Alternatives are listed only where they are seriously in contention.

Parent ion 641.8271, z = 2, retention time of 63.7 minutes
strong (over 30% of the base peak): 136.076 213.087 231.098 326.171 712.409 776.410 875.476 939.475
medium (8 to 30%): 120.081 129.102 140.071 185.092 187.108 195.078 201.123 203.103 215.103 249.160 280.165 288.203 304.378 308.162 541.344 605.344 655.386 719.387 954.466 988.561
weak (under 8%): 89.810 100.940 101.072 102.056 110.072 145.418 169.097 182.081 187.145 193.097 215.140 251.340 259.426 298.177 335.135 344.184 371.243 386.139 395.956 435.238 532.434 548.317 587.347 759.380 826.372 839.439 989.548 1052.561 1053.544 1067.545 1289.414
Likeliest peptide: ETIYGNGIM(ox)RI
Confidence: 0.99
Next best: none found
Precursor mass error: +0.7 ppm
Cleavages seen: 8 of 10
From protein: Mediator of RNA polymerase II transcription subunit 23 (MED23, Q9ULK4)
Position in protein: 497-507
Precursor neutral mass: 1281.640 Da
Peak labels: 288.203 y2+, 435.238 y3+, 548.317 y4+, 605.344 y5+, 719.387 y6+, 776.410 y7+, 939.475 y8+, 1052.561 y9+, 231.098 b2+, 344.184 b3+, 371.243 y3-CH4SO+, 541.344 y5-CH4SO+, 655.386 y6-CH4SO+, 712.409 y7-CH4SO+, 759.380 y7-NH3+, 875.476 y8-CH4SO+, 988.561 y9-CH4SO+, 213.087 b2-H2O+, 326.171 b3-H2O+, 102.056 a1+, 203.103 a2+, 187.145 TI-CO internal, 215.140 TI internal, 335.135 YGN internal, 136.076 imm(Y)

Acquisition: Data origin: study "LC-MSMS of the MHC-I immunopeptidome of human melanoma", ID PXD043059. The material is from Homo sapiens. Sample conditions: extract: MHC class I immunoprecipitated peptides. Note that the peptides were measured with no protease digestion. MS instrument: orbitrap.